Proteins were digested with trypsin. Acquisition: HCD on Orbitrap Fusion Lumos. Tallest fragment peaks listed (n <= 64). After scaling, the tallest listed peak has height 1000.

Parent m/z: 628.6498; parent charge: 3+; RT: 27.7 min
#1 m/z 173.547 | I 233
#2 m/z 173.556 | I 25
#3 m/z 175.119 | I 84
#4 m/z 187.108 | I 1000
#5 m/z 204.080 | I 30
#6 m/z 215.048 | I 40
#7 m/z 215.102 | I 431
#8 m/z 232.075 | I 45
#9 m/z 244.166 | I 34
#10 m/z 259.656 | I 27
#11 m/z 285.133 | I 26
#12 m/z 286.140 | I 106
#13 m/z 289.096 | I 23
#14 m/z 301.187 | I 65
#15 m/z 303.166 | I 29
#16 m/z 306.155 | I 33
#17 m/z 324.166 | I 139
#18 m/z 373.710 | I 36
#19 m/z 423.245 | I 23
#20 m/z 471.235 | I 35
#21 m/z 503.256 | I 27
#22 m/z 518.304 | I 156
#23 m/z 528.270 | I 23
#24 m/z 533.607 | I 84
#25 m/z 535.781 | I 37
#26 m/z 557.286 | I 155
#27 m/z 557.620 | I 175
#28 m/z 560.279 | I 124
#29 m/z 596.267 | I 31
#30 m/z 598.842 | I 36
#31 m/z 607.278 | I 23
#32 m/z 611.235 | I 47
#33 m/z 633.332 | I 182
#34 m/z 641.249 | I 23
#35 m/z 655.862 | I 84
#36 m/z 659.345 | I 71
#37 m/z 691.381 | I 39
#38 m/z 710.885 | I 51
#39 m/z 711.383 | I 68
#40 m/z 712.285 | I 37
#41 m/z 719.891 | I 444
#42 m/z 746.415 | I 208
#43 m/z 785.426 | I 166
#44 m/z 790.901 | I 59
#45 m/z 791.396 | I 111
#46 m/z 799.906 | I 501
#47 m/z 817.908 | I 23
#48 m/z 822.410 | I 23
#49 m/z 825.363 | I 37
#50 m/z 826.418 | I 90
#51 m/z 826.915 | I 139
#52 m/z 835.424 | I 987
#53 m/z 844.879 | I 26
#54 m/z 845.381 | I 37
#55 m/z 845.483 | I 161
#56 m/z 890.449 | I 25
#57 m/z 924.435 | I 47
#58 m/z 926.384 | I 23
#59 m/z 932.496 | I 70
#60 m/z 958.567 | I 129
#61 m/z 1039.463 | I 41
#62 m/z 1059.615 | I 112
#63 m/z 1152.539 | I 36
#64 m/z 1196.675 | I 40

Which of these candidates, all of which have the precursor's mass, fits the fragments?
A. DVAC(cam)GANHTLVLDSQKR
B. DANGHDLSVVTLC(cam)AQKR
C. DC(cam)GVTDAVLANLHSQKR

Which one? A, DVAC(cam)GANHTLVLDSQKR. The b and y ions that match come to 21 for A, 1 for B and 3 for C.

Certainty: 99%
Annotation:
175.12 y1
187.11 a2
204.08 internal AC(cam)-CO
215.10 b2
232.08 internal AC(cam)
259.66 y4++
286.14 b3
289.10 internal AC(cam)G
373.71 y6++
423.25 y7++
518.30 y4
533.61 y14+++
557.29 y15+++
557.62 y15+++ isotope
598.84 y10++
633.33 y5
655.86 y11++
691.38 y12++
710.89 y13-H2O++
711.38 y13-NH3++
719.89 y13++
746.42 y6
790.90 y14-H2O++
791.40 y14-NH3++
799.91 y14++
826.42 y15-H2O++
826.92 y15-NH3++
835.42 y15++
845.48 y7
926.38 b9
958.57 y8
1039.46 b10
1059.62 y9
1196.68 y10